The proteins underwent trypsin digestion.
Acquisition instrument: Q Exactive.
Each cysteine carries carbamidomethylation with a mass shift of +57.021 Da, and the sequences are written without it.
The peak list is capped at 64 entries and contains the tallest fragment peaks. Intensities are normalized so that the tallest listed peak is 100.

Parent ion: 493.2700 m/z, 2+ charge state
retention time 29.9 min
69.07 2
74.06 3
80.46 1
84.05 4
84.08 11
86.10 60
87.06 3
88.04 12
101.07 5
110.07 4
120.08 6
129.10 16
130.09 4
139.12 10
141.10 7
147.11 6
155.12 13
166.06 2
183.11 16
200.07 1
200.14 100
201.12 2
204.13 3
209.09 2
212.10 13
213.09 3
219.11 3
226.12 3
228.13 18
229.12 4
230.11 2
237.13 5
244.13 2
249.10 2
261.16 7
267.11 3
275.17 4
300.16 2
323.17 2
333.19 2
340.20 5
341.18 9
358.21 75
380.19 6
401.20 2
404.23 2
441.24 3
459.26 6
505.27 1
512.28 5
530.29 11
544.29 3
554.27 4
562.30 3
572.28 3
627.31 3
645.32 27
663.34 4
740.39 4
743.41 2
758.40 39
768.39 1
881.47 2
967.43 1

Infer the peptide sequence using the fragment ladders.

Precursor at m/z 493.2700 and 2+, hence neutral mass 984.525 Da.

Start at 19.018 (water plus a proton) and follow the y series from the C-terminus:
y1 147.11: +128.09 = K
y2 261.16: +114.05 = N
y3 358.21: +97.05 = P
y4 459.26: +101.05 = T
y5 530.29: +71.03 = A
y6 645.32: +115.03 = D
y7 758.40: +113.08 = L/I
Difference between MH+ and the last y ion: 227.13 = maybe A + R, or L/I + N, or Q + V; order not shown

Reading, N- to C-terminus: [227.13 Da]LDATPNK (unresolved stretches are given as masses). I and L are not distinguished.

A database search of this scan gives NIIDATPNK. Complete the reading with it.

NI weighs 227.127, for the gap of 227.13.
Peptide mass: 984.524 Da (calculated).

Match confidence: 99%
What each peak is: y1+ (147.11); y2+ (261.16); y3+ (358.21); y4+ (459.26); y5+ (530.29); y6+ (645.32); y7+ (758.40); b2+ (228.13); y1-H2O+ (129.10); y1-NH3+ (130.09); y2-NH3+ (244.13); y3-H2O+ (340.20); y3-NH3+ (341.18); y4-H2O+ (441.24); y5-H2O+ (512.28); y6-H2O+ (627.31); y7-H2O+ (740.39); a1+ (87.06); a2+ (200.14); int ID-CO (201.12); int PN (212.10); int ID (229.12); int IDA (300.16); int IDAT (401.20); immonium T (74.06); immonium K-NH3 (84.08); immonium L/I (86.10); immonium D (88.04)